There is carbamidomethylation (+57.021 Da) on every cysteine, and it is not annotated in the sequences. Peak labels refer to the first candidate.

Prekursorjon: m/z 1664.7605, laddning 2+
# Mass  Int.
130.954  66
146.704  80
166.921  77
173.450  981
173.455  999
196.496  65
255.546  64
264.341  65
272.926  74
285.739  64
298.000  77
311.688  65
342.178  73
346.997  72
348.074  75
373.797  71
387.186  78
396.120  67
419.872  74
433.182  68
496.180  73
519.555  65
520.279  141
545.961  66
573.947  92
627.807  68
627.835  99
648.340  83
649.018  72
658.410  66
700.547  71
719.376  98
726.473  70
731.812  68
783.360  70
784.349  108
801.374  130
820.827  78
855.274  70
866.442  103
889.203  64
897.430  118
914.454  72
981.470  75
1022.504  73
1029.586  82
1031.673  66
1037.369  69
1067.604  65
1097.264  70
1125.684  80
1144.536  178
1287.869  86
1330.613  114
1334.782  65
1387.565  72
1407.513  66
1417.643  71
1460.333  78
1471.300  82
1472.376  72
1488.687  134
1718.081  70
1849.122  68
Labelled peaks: y4 at 520.28 | y5 at 648.34 | y6 at 719.38 | y7 at 866.44 | y8 at 981.47 | y9 at 1144.54 | y10 at 1330.61 | y11 at 1417.64 | y12 at 1488.69 | b3 at 342.18 | b7 at 801.37 | b8 at 914.45 | b7-H2O at 783.36 | b7-NH3 at 784.35 | b8-NH3 at 897.43
Plausible peptides:
* INNTQTEIYNYSNEGVASWYDFAQEIMK | 0.90
Modified residues: none
Calculated monoisotopic mass: 3327.5030 Da
Precursor mass error: +1.0 ppm
Intensity explained: 23%
Bond coverage: 12 of 27
From protein: dTDP-4-dehydrorhamnose reductase (rfbD, A0AA86AMY1)
Order not fixed by the main ion series: I1-N3, T4-E7, Y9-V16, E25-K28

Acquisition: Species listed for the study: Sulfurospirillum multivorans and Sulfurospirillum cavolei NBRC 109482. The sample: material: cells; extract: crude extract, short SDS gel cleanup. Peptides were produced with trypsin as the protease. Fragmentation: HCD; instrument: Orbitrap Fusion.